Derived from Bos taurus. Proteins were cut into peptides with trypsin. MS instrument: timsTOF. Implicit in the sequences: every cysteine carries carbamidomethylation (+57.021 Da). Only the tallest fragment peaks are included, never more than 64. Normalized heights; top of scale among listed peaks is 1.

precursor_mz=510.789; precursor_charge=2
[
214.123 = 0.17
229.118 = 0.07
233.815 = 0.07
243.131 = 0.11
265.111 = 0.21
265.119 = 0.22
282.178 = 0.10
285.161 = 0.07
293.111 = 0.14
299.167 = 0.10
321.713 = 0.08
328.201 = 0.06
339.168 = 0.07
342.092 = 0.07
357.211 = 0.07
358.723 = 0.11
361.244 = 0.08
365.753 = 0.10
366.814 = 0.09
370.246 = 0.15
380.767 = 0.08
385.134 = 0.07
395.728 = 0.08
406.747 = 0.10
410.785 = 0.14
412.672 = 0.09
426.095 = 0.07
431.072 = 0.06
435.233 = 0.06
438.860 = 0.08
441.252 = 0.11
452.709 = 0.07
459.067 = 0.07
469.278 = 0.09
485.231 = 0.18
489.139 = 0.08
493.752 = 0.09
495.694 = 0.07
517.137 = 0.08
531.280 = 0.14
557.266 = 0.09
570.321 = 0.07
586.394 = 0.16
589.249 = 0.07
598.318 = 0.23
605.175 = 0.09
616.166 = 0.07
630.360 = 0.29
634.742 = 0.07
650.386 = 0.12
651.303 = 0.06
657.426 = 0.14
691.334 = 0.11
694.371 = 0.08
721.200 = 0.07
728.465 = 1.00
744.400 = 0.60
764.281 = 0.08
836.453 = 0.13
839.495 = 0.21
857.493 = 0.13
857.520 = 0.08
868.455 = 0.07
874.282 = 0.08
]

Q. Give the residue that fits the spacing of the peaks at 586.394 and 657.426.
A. Taking the difference yields 71.032, in agreement with alanine (A), residue mass 71.037.

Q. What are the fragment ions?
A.
586.394  y5
657.426  y6
728.465  y7
857.520  y8
293.111  b2
839.495  y8-H2O
265.119  a2

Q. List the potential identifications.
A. YEAAVNLLK (99%)

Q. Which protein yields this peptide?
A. WD repeat domain 36 (WDR36, A0A3Q1M2E0), residues 784 to 792.

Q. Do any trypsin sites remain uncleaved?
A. It has none.